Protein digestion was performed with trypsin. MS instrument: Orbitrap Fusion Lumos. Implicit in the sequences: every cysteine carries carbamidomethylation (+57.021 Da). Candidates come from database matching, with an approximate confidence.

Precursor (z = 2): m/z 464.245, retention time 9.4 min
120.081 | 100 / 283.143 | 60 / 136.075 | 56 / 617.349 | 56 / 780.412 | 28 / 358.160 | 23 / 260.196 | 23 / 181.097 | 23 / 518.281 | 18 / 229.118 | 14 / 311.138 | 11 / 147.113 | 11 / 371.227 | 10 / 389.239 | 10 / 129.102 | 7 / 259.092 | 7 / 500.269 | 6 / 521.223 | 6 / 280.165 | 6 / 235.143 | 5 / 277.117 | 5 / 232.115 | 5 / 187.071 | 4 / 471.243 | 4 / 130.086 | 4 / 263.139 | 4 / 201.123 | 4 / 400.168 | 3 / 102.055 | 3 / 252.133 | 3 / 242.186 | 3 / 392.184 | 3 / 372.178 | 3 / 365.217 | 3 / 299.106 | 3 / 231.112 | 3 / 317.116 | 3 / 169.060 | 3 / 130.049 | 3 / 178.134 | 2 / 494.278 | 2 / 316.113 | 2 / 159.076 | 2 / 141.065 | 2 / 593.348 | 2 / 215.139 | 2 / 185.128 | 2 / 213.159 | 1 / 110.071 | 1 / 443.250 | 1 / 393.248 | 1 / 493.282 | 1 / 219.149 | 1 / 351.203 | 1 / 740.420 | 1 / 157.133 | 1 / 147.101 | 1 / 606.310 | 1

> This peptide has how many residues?
A total of 7 residues.

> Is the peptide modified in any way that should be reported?
The answer is no.

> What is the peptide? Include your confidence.
FYVEELK, 99%

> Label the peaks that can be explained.
y1+ (147.113), y2+ (260.196), y3+ (389.239), y4+ (518.281), y5+ (617.349), y6+ (780.412), b2+ (311.138), y1-H2O+ (129.102), y1-NH3+ (130.086), y2-H2O+ (242.186), y3-H2O+ (371.227), y4-H2O+ (500.269), a2+ (283.143), int VE-CO (201.123), int VE (229.118), int YV-CO (235.143), int EE (259.092), int YV (263.139), int VEE (358.160), int EEL (372.178), int YVE (392.184), int VEEL (471.243), int YVEE (521.223), imm E (102.055), imm F (120.081), imm Y (136.075)

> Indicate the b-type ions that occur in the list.
b2.

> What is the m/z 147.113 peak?
The ion y1+ gives the peak at m/z 147.113; it corresponds to the last residue (K), charge 1+.